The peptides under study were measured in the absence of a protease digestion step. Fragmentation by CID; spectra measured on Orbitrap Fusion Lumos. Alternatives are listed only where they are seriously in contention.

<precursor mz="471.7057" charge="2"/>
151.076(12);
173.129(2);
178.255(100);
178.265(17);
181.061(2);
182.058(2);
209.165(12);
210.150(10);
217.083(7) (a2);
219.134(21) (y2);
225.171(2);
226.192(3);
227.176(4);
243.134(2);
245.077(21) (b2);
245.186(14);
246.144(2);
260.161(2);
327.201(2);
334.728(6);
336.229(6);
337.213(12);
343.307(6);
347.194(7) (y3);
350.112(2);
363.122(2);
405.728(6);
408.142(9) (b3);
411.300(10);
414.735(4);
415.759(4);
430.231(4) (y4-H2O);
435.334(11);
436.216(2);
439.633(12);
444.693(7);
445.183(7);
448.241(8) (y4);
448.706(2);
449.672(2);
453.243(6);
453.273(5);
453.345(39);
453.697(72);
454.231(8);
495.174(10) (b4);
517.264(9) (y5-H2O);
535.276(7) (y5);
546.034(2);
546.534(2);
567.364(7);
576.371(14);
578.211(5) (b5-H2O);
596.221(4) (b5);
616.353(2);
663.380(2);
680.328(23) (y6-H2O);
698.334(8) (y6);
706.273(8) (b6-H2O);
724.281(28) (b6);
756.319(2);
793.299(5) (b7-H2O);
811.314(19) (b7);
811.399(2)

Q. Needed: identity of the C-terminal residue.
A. Leucine or isoleucine, L/I.

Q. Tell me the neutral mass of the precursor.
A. The expression (m/z − 1.00728) × 2 evaluates to 941.397 Da.

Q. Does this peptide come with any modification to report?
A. None to report.

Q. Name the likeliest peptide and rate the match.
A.
  DEYSTQSL [0.99]